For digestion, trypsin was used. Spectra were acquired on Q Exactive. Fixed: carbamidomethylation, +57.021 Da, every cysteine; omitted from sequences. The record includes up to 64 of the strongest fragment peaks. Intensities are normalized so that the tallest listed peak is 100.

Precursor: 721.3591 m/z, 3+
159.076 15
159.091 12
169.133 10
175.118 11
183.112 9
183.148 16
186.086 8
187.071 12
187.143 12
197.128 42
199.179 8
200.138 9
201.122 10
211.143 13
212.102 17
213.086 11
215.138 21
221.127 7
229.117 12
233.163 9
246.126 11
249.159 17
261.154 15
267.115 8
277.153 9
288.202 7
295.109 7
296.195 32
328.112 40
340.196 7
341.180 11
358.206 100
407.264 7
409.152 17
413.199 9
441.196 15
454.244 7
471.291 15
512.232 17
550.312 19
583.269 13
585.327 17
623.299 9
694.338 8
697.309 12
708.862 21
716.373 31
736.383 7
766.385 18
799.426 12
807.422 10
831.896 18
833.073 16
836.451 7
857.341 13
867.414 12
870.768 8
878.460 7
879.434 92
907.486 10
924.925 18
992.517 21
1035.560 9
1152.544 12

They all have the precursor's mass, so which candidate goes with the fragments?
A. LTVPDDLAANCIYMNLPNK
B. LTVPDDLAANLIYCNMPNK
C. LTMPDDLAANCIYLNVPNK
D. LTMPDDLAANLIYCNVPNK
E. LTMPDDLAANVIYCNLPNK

Option A: LTVPDDLAANCIYMNLPNK. A count of matched b and y ions gives 10 for A, 5 for B, 3 for C, 3 for D and 5 for E.

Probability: 0.99
Annotation: TV-H2O internal at 183.112; LP-CO internal at 183.148; AN internal at 186.086; a2 at 187.143; b2-H2O at 197.128; TV internal at 201.122; LP internal at 211.143; PN internal at 212.102; PD internal at 213.086; b2 at 215.138; DL internal at 229.117; IY-CO internal at 249.159; y2 at 261.154; YM-CO internal at 267.115; IY internal at 277.153; YM internal at 295.109; b3-H2O at 296.195; PDD internal at 328.112; y3-H2O at 340.196; y3-NH3 at 341.180; y3 at 358.206; YMN internal at 409.152; TVPD internal at 413.199; PDDL internal at 441.196; y4 at 471.291; PDDLA internal at 512.232; PDDLAA internal at 583.269; y5 at 585.327; b6-H2O at 623.299; y6 at 716.373; b7-H2O at 736.383; b8-H2O at 807.422; b9-H2O at 878.460; y7 at 879.434; y16++ at 924.925; y8 at 992.517; y9 at 1152.544